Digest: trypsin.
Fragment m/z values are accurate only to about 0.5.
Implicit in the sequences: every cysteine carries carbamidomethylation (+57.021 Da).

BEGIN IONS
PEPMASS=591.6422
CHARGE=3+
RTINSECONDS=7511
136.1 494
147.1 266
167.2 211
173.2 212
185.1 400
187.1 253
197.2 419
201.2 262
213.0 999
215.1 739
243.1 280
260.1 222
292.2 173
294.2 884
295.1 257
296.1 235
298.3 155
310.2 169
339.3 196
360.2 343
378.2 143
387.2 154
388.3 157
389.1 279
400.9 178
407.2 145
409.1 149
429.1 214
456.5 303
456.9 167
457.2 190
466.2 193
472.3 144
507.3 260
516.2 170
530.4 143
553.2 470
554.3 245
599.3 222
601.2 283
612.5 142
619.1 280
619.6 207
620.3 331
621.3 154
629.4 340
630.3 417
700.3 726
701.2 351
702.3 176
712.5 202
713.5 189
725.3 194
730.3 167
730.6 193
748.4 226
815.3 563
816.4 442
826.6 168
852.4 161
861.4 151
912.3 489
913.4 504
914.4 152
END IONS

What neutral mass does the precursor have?
1771.905 Da [(m/z − 1.00728) × 3].

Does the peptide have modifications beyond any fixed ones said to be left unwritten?
No, none to report.

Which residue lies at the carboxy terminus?
K (lysine).

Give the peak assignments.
{"y1 +K": 147.1, "y2 +F": 294.2, "y3 +D": 409.1, "y4 +G": 466.2, "y5 +S": 553.2, "y6 +F": 700.3, "y7 +D": 815.3, "y8 +P": 912.3, "y11(2+) +ITL": 620.3, "b2 +EL": 243.1, "b6": 748.4, "b4-H2O": 516.2, "b5-H2O": 629.4, "b5-NH3": 630.3, "a2": 215.1, "a3": 378.2, "y8(2+) or y12(3+)": 456.5, "Imm-Y": 136.1, "y6 isotope": 701.2}

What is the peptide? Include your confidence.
{"ELYKITLPDFSGDFK": "99%"}